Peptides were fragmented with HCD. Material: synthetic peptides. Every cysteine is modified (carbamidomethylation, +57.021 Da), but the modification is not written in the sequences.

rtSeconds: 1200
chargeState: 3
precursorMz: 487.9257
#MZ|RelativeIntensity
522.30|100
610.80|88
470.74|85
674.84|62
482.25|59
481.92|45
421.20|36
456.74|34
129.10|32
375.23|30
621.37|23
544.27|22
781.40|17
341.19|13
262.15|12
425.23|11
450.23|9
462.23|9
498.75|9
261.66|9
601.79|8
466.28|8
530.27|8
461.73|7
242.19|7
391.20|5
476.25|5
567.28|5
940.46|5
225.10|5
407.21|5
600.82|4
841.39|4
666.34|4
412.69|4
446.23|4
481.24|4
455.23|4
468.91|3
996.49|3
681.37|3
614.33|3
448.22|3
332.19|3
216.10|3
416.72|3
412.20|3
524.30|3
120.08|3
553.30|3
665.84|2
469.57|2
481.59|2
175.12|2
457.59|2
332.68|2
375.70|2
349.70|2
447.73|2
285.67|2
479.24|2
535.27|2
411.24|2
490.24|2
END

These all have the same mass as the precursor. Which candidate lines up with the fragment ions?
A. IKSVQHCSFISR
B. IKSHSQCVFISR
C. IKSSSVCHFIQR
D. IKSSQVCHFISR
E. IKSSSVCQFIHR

Option B. b and y ions with a match: 13 for A, 25 for B, 6 for C, 13 for D and 5 for E.

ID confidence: almost certain, 99%
Fragment matches: 120.08: immonium F | 175.12: y1 | 216.10: int(SQ) | 225.10: int(SH) | 242.19: b2 | 261.66: y4^2 | 262.15: y2 | 332.19: b6-H2O^2 | 332.68: b6-NH3^2 | 341.19: b6^2 | 375.23: y3 | 391.20: y6^2 | 412.20: b7-H2O^2 | 412.69: b7-NH3^2 | 421.20: b7^2 | 446.23: y7-H2O^2 | 450.23: y11^3 | 455.23: y7^2 | 461.73: b8-H2O^2 | 462.23: b8-NH3^2 | 466.28: b4 | 470.74: b8^2 | 481.92: precursor-H2O^3 | 482.25: precursor-NH3^3 | 490.24: y8-NH3^2 | 498.75: y8^2 | 522.30: y4 | 535.27: b9-H2O^2 | 544.27: b9^2 | 553.30: b5 | 567.28: y9^2 | 600.82: b10^2 | 601.79: y10-H2O^2 | 610.80: y10^2 | 621.37: y5 | 665.84: y11-H2O^2 | 666.34: y11-H2O^2 13C | 674.84: y11^2 | 681.37: b6 | 781.40: y6 | 841.39: b7 | 940.46: b8 | 996.49: y8